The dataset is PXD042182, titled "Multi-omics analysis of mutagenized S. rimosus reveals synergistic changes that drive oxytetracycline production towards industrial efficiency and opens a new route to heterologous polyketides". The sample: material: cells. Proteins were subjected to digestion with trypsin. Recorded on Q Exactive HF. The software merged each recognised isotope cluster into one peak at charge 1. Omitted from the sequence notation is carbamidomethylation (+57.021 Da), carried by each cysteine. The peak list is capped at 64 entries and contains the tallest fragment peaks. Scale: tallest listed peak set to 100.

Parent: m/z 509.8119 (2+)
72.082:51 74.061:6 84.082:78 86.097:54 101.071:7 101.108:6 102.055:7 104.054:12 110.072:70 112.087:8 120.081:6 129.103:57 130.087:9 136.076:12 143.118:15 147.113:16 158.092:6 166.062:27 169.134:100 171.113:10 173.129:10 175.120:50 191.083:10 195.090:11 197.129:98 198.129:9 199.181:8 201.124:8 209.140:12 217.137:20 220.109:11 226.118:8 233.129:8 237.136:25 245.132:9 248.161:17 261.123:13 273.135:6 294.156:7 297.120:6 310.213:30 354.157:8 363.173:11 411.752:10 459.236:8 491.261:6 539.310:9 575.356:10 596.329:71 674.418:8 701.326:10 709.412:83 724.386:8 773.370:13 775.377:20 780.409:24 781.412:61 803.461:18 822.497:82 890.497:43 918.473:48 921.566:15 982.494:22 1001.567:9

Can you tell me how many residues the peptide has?
It contains 9 residues.

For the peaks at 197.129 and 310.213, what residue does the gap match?
They sit 113.084 apart, and that matches leucine or isoleucine (L/I) (residue mass 113.084).

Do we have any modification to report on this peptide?
No, none to report.

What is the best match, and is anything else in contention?
PVILGHVQR (fairly confident, 90%)

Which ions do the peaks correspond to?
- y1, 175.12
- y4, 539.31
- y5, 596.33
- y6, 709.41
- y7, 822.50
- y7(2+), 411.75
- y8, 921.57
- b2, 197.13
- b3, 310.21
- y1-NH3, 158.09
- a2, 169.13
- int. LG-CO, 143.12
- int. LG, 171.11
- int. GH, 195.09
- int. HV-CO, 209.14
- int. HV, 237.14
- int. GHV, 294.16
- Imm-V, 72.08
- Imm-L/I, 86.10
- Imm-Q, 101.07
- Imm-H, 110.07
- Imm-R-NH3, 112.09